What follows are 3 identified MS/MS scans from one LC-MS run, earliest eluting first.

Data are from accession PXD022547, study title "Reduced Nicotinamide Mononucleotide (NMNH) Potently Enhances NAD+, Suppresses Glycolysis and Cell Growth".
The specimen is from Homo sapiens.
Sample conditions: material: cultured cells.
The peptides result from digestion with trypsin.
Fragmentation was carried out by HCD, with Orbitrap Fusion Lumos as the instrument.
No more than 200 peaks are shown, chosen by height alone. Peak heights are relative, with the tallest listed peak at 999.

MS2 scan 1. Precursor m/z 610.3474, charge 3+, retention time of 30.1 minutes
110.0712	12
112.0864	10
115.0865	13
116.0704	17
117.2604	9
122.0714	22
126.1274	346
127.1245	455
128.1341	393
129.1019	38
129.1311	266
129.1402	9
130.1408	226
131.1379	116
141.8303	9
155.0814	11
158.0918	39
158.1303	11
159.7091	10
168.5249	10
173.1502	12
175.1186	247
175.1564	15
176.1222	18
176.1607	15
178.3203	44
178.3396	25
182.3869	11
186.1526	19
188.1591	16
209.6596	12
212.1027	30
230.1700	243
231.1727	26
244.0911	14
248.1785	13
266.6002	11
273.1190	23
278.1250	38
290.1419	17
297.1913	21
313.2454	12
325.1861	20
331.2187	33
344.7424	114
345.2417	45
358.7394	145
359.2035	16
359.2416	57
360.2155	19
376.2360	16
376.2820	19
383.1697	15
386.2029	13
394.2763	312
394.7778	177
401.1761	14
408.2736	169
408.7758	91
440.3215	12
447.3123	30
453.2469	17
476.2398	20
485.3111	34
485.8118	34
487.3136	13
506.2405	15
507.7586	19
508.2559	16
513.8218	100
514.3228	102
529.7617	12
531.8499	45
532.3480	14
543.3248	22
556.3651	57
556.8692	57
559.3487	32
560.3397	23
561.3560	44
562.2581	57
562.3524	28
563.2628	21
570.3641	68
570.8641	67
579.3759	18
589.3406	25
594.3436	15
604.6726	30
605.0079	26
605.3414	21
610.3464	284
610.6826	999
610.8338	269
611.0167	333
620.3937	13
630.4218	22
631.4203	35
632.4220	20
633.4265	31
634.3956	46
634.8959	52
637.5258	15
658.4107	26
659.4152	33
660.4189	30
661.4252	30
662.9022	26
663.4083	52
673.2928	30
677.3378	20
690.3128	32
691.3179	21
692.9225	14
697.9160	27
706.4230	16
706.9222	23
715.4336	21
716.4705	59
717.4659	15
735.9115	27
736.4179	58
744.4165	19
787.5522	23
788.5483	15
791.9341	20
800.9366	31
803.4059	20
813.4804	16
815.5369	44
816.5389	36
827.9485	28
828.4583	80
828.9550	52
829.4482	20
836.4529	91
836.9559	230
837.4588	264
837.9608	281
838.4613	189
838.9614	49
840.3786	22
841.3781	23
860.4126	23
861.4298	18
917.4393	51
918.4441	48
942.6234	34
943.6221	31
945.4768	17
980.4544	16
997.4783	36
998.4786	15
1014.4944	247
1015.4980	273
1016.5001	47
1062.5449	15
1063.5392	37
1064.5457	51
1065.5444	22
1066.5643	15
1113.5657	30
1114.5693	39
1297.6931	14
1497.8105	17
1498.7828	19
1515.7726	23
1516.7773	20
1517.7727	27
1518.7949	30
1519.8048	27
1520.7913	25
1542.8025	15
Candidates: {"[+229.1629]-EK[+229.1629]VPGGLQGSQDR": 0.99}
Modifications: a TMT 6/10/11-plex tag on the N-terminus and a TMT 6/10/11-plex tag on K2
Precursor error: -0.3 ppm
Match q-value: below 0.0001
Assigned peaks: immonium R-NH3 = 112.0864, tag reporter = 126.1274, tag reporter = 127.1245, tag reporter = 128.1341, tag reporter = 129.1311, tag reporter = 129.1402, tag reporter = 130.1408, tag reporter = 131.1379, y1-NH3+ = 158.0918, y1+ = 175.1186, y1+ M+1 = 176.1222, internal PGG = 212.1027, intact tag = 230.1700, intact tag M+1 = 231.1727, y2-NH3+ = 273.1190, y2+ = 290.1419, internal PGGL = 325.1861, a1+ = 331.2187, b2++ = 358.7394, b2++ M+1 = 359.2416, internal LQGS = 386.2029, y3-NH3+ = 401.1761, b3++ = 408.2736, b3++ M+1 = 408.7758, internal PGGLQ = 453.2469, b5++ = 485.3111, b5++ M+1 = 485.8118, y10++ = 507.7586, y10++ M+1 = 508.2559, b6++ = 513.8218, b6++ M+1 = 514.3228, b7-H2O++ = 561.3560, y5+ = 562.2581, y5+ M+1 = 563.2628, b7++ = 570.3641, b7++ M+1 = 570.8641, parent-NH3+++ = 604.6726, parent-NH3+++ M+1 = 605.0079, parent-NH3+++ M+2 = 605.3414, parent+++ = 610.3464, b8++ = 634.3956, b8++ M+1 = 634.8959, b9++ = 662.9022, y6-NH3+ = 673.2928, y6+ = 690.3128, y6+ M+1 = 691.3179, b10-NH3++ = 697.9160, b10++ = 706.4230, b10++ M+1 = 706.9222, b2+ = 716.4705, y12++ = 735.9115, a3+ = 787.5522, a3+ M+1 = 788.5483, y7+ = 803.4059, b3+ = 815.5369, b3+ M+1 = 816.5389, y8+ = 860.4126, y9+ = 917.4393, y9+ M+1 = 918.4441, y10-NH3+ = 997.4783, y10-NH3+ M+1 = 998.4786, y10+ = 1014.4944, y10+ M+1 = 1015.4980, y10+ M+2 = 1016.5001, y11+ = 1113.5657, y11+ M+1 = 1114.5693

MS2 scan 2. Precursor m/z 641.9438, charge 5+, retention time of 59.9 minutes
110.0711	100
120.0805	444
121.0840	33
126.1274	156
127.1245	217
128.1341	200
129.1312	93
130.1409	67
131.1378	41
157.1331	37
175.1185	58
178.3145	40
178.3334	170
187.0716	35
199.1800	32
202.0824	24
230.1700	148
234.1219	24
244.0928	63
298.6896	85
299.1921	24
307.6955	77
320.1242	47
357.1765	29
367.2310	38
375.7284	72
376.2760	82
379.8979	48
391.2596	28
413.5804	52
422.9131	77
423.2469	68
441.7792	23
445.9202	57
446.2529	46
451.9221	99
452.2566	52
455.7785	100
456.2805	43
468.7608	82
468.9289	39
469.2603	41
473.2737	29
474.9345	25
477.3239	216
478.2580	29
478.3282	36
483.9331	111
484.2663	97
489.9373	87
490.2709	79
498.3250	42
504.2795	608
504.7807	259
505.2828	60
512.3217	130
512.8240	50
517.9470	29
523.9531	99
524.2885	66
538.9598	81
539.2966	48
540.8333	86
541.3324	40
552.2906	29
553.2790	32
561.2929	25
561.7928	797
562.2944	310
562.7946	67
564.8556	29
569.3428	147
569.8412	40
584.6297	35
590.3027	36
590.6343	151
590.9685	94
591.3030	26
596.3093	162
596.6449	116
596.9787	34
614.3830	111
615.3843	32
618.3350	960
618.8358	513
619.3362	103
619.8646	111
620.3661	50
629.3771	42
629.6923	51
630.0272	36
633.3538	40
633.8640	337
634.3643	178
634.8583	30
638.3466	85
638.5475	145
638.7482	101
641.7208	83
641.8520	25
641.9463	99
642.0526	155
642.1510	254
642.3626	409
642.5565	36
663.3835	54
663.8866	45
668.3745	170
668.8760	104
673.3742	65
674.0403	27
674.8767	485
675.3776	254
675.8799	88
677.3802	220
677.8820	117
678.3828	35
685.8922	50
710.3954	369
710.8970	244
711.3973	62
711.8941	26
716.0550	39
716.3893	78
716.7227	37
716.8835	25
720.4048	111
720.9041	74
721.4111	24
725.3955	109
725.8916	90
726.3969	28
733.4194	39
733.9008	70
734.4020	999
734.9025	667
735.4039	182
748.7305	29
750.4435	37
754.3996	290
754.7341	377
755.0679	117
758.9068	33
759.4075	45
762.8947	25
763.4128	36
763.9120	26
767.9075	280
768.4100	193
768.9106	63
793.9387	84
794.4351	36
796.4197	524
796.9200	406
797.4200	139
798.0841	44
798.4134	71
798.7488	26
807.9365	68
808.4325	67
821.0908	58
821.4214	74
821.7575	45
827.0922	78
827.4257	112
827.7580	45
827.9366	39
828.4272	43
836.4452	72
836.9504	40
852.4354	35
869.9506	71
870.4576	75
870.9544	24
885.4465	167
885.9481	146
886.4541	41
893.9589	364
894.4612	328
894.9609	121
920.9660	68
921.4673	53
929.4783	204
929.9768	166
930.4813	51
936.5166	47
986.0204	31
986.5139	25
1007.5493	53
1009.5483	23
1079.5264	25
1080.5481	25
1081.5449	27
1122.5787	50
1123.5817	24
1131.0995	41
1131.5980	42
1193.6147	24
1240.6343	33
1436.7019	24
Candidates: {"[+229.1629]-HGK[+229.1629]ELGGESNFGDALLDAGESMK[+229.1629]R": 0.99}
Modifications: a TMT 6/10/11-plex tag on the N-terminus, a TMT 6/10/11-plex tag on K3 and a TMT 6/10/11-plex tag on K23
Precursor error: +0.6 ppm
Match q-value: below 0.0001
Assigned peaks: immonium H = 110.0711, immonium F = 120.0805, immonium F M+1 = 121.0840, tag reporter = 126.1274, tag reporter = 127.1245, tag reporter = 128.1341, tag reporter = 129.1312, tag reporter = 130.1409, tag reporter = 131.1378, y1+ = 175.1185, internal GE = 187.0716, internal SN = 202.0824, intact tag = 230.1700, internal GGE = 244.0928, internal FGD = 320.1242, internal ELGG = 357.1765, b1+ = 367.2310, y4++ = 375.7284, b7+++ = 379.8979, b3++ = 391.2596, b8+++ = 422.9131, b8+++ M+1 = 423.2469, b9+++ = 451.9221, b9+++ M+1 = 452.2566, b4++ = 455.7785, b4++ M+1 = 456.2805, y6++ = 468.7608, y6++ M+1 = 469.2603, b10+++ = 489.9373, b10+++ M+1 = 490.2709, y7++ = 504.2795, y7++ M+1 = 504.7807, y7++ M+2 = 505.2828, b5++ = 512.3217, b5++ M+1 = 512.8240, b11+++ = 538.9598, b11+++ M+1 = 539.2966, b6++ = 540.8333, b6++ M+1 = 541.3324, y8-NH3++ = 553.2790, y8++ = 561.7928, y8++ M+1 = 562.2944, y8++ M+2 = 562.7946, b7++ = 569.3428, b7++ M+1 = 569.8412, b13+++ = 596.3093, b13+++ M+1 = 596.6449, b13+++ M+2 = 596.9787, y9++ = 618.3350, y9++ M+1 = 618.8358, y9++ M+2 = 619.3362, b8++ = 633.8640, b8++ M+1 = 634.3643, parent-H2O^5 = 638.3466, parent-H2O^5 M+1 = 638.5475, parent-H2O^5 M+2 = 638.7482, parent^5 = 641.9463, parent^5 M+1 = 642.1510, b9-H2O++ = 668.3745, b9-H2O++ M+1 = 668.8760, y10++ = 674.8767, y10++ M+1 = 675.3776, y10++ M+2 = 675.8799, b9++ = 677.3802, b9++ M+1 = 677.8820, b9++ M+2 = 678.3828, y11++ = 710.3954, y11++ M+1 = 710.8970, y11++ M+2 = 711.3973, y11++ M+3 = 711.8941, b10-H2O++ = 725.3955, b10-H2O++ M+1 = 725.8916, b10-H2O++ M+2 = 726.3969, y4-NH3+ = 733.4194, b10++ = 734.4020, b10++ M+1 = 734.9025, b10++ M+2 = 735.4039, y4+ = 750.4435, y12-H2O++ = 758.9068, y12-H2O++ M+1 = 759.4075, y12++ = 767.9075, y12++ M+1 = 768.4100, y12++ M+2 = 768.9106, y13++ = 796.4197, y13++ M+1 = 796.9200, y13++ M+2 = 797.4200, b11++ = 807.9365, b11++ M+1 = 808.4325, b12++ = 836.4452, b12++ M+1 = 836.9504, y14++ = 869.9506, y14++ M+1 = 870.4576, y14++ M+2 = 870.9544, b13-NH3++ = 885.4465, b13-NH3++ M+1 = 885.9481, b13-NH3++ M+2 = 886.4541, b13++ = 893.9589, b13++ M+1 = 894.4612, b13++ M+2 = 894.9609, b14-NH3++ = 920.9660, b14-NH3++ M+1 = 921.4673, b14++ = 929.4783, b14++ M+1 = 929.9768, b14++ M+2 = 930.4813, y6+ = 936.5166, b15++ = 986.0204, b15++ M+1 = 986.5139, y7+ = 1007.5493, y8+ = 1122.5787, y8+ M+1 = 1123.5817

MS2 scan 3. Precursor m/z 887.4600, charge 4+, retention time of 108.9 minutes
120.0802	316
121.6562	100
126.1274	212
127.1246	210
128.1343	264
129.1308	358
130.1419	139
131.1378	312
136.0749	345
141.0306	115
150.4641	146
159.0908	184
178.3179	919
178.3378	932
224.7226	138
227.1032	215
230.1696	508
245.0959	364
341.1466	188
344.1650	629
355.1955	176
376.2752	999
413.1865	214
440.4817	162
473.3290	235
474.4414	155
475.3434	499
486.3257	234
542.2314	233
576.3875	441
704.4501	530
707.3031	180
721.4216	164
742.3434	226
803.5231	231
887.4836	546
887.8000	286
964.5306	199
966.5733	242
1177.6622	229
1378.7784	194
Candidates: {"[+42.0106]-AMVSEFLK[+229.1629]QAWFIENEEQEYVQTVK[+229.1629]": 0.90}
Modifications: acetylation on the N-terminus, a TMT 6/10/11-plex tag on K8 and a TMT 6/10/11-plex tag on K25
Precursor error: -1.4 ppm
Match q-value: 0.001
Assigned peaks: immonium F = 120.0802, tag reporter = 126.1274, tag reporter = 127.1246, tag reporter = 128.1343, tag reporter = 129.1308, tag reporter = 130.1419, tag reporter = 131.1378, immonium Y = 136.0749, immonium W = 159.0908, intact tag = 230.1696, b2+ = 245.0959, b3+ = 344.1650, y1+ = 376.2752, b4-H2O+ = 413.1865, y2+ = 475.3434, internal K[+229.1629]Q = 486.3257, b5-H2O+ = 542.2314, y3+ = 576.3875, y4+ = 704.4501, b6+ = 707.3031, y5+ = 803.5231, y6+ = 966.5733, b8+ = 1177.6622